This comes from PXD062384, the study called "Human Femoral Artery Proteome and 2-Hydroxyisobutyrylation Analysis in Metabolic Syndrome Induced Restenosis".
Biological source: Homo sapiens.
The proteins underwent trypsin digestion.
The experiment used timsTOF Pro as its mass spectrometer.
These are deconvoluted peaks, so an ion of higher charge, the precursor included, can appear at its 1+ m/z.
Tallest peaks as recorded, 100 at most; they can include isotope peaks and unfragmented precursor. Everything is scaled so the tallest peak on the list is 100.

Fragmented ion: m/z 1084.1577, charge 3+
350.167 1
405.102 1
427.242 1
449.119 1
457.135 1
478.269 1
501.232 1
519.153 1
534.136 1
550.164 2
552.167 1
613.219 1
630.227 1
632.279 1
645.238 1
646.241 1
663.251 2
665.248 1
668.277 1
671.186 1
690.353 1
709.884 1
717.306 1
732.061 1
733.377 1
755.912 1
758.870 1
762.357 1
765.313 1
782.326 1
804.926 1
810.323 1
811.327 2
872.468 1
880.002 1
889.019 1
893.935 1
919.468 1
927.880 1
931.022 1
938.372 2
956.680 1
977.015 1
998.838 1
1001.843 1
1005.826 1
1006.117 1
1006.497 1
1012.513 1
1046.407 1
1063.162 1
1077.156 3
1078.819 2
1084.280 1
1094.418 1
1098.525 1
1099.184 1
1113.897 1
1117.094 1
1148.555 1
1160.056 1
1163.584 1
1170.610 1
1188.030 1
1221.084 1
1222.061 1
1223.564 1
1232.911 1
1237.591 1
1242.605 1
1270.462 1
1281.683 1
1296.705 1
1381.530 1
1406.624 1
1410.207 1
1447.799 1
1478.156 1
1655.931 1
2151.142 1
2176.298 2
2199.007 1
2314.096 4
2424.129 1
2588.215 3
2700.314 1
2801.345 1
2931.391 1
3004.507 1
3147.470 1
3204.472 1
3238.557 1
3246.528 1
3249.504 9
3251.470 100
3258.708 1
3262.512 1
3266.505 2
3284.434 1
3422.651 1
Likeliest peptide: C[Cysteinyl]PETLFQPSFIGMESAGIHETTYNSIMK (doubtful, 35%) or something else (leaning, 65%)
Annotation:
| m/z | ion |
|---|---|
| 478.269 | y4 |
| 1223.564 | y10 |
| 1221.084 | y22^2 |
| 2588.215 | y23 +F |
| 2931.391 | y26 +ETL |
| 449.119 | b3 +C[Cysteinyl]PE |
| 550.164 | b4 +T |
| 663.251 | b5 +L |
| 810.323 | b6 +F |
| 938.372 | b7 +Q |
| 2199.007 | y20-NH3 |
| 1148.555 | y21-NH3^2 |
| 2424.129 | y22-NH3 |
| 645.238 | b5-H2O |
| 1478.156 | b26-H2O^2 |
| 782.326 | a6 |